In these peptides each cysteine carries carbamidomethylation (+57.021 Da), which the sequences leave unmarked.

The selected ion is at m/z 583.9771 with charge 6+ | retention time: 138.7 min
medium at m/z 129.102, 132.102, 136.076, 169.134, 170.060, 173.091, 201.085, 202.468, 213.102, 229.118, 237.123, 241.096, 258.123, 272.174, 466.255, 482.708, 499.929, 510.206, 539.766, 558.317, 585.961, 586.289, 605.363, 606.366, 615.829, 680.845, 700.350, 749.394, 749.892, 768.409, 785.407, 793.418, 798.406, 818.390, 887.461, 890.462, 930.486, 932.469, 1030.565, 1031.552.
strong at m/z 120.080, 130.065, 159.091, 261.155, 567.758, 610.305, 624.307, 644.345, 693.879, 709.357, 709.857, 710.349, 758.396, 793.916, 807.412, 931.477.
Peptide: ERGPEEEHLGILGPVIWAEVGDTIRVTFHNK 0.90
Modified residues: none; Molecular formula: C157H244N44O47; Error: +3.8 ppm; Bonds covered: 13 of 30; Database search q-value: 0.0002; From protein: Ceruloplasmin (CP, P00450); Protein positions: 438-468; Observed mass: 3497.819 Da; Residues the ladder does not order: E1-H8, L9-G10, P14-V15, I16-W17, T23-H29, N30-K31
Marked peaks: 120.080: imm F, 129.102: y1-H2O, 159.091: imm W, 173.091: int. AE-CO, 201.085: int. AE, 229.118: int. EV, 258.123: int. WA, 261.155: y2, 482.708: b8^2, 558.317: y9^2, 567.758: b10^2, 615.829: y10^2, 624.307: b11^2, 644.345: y11^2, 680.845: b12^2, 693.879: y12^2, 700.350: b13-H2O^2, 709.357: b13^2, 709.857: b13^2 13C, 749.394: y13-H2O^2, 749.892: y13-NH3^2, 758.396: y13^2, 785.407: y14-NH3^2, 793.916: y14^2, 798.406: b15-H2O^2, 807.412: b15^2

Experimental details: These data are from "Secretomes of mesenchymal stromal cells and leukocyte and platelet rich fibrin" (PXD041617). The sample is from Homo sapiens. Sample conditions: material: L-PRF conditioned medium; extract: conditioned medium, 3 kDa ultrafiltration. The digestion used trypsin. Instrument = LTQ Orbitrap Elite; fragmentation = HCD.